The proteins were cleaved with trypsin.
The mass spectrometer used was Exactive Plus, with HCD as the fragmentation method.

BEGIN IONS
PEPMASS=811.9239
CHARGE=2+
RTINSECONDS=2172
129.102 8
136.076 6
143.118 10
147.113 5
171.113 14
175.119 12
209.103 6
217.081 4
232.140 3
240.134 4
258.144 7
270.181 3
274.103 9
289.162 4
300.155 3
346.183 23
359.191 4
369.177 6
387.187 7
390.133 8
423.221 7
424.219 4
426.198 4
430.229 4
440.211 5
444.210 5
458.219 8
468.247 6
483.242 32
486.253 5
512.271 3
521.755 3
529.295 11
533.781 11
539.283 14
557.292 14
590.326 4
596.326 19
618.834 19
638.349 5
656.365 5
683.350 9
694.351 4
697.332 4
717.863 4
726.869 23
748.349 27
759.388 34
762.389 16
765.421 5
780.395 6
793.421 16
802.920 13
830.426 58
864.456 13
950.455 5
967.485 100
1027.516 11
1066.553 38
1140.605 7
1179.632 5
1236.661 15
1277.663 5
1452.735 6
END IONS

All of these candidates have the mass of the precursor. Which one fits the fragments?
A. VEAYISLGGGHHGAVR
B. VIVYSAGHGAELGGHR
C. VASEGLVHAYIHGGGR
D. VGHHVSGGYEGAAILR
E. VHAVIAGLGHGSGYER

Choice C (VASEGLVHAYIHGGGR). Matches among the b and y ions: 4 for A, 2 for B, 30 for C, 2 for D and 2 for E.

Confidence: 99%
Labelled peaks:
Imm-Y: 136.08
a_2+: 143.12
b_2+: 171.11
y_1+: 175.12
int(HA): 209.10
int(SE): 217.08
y_2+: 232.14
b_3-H2O+: 240.13
b_3+: 258.14
int(GLV): 270.18
int(SEG): 274.10
y_3+: 289.16
int(EGL): 300.16
y_4+: 346.18
a_4+: 359.19
b_4-H2O+: 369.18
b_4+: 387.19
b_5-H2O+: 426.20
b_5+: 444.21
y_5+: 483.24
a_6+: 529.30
y_10++: 533.78
b_6-H2O+: 539.28
b_6+: 557.29
y_11++: 590.33
y_6+: 596.33
y_12++: 618.83
b_7-H2O+: 638.35
b_7+: 656.37
y_13++: 683.35
y_14-H2O++: 717.86
y_14++: 726.87
y_7+: 759.39
y_15++: 762.39
a_8+: 765.42
b_8+: 793.42
parent-H2O++: 802.92
y_8+: 830.43
b_9+: 864.46
y_9-NH3+: 950.46
y_9+: 967.49
b_10+: 1027.52
y_10+: 1066.55
b_11+: 1140.61
y_11+: 1179.63
y_12+: 1236.66
b_12+: 1277.66
y_14+: 1452.74